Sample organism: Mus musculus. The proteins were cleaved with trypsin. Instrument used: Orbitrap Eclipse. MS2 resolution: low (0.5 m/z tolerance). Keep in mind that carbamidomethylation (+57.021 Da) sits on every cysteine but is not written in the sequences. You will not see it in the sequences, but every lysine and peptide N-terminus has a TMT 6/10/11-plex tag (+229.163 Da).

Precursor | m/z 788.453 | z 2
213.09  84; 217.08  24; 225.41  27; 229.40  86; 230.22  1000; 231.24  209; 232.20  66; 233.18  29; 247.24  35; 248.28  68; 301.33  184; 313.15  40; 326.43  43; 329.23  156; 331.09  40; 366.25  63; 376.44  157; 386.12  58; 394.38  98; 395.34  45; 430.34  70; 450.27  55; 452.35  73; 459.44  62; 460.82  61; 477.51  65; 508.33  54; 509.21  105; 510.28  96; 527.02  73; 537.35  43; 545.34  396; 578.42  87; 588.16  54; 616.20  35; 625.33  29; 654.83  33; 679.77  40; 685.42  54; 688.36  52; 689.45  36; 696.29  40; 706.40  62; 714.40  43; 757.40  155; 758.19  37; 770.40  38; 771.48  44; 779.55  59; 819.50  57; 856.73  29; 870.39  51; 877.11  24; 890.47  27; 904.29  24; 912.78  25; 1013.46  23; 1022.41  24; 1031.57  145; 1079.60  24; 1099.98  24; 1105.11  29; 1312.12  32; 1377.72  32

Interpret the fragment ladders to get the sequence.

The precursor has m/z 788.453 and charge 2+, which gives a neutral mass of 1574.891 Da.

y series, reading in from the C-terminus, initial value water plus a proton (19.018):
y1 376.44: +357.42 = K(+229.16)
y3 578.42: +201.98 = a gap that fits A + M, or D + S, or T + T (order open)
y4 706.40: +127.98 = Q
y5 819.50: +113.10 = L/I
y7 1031.57: +212.07 = a gap that fits D + P, or L/I + V (order open)
Final y -> MH+: 544.33 = a gap that fits E + W, after taking off the terminal +229.16 (order open)

b ions read from the N-terminal end; the starting point is a proton (1.007):
b1 329.23: +328.22 = V with the terminal +229.16
b2 430.34: +101.11 = T
b3 545.34: +115.00 = D
b5 757.40: +212.06 = a gap that fits D + P, or L/I + V (order open)
b6 870.39: +112.99 = L/I

Partial sequence: VTD[gap 212.06]LQ[gap 201.98]K. Read L as L or I.

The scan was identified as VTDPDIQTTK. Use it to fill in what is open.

- PD: calculated 212.080, observed 212.06
- TT: calculated 202.095, observed 201.98
The peptide's calculated mass is 1574.892 Da.

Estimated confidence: 99%
Peaks accounted for:
  545.34 b3
  301.33 a1
  376.44 y1
  329.23 b1
  757.40 b5
  1031.57 y7
  578.42 y3
  430.34 b2
  706.40 y4
  779.55 p-H2O²⁺
  819.50 y5
  688.36 y4-H2O
  870.39 b6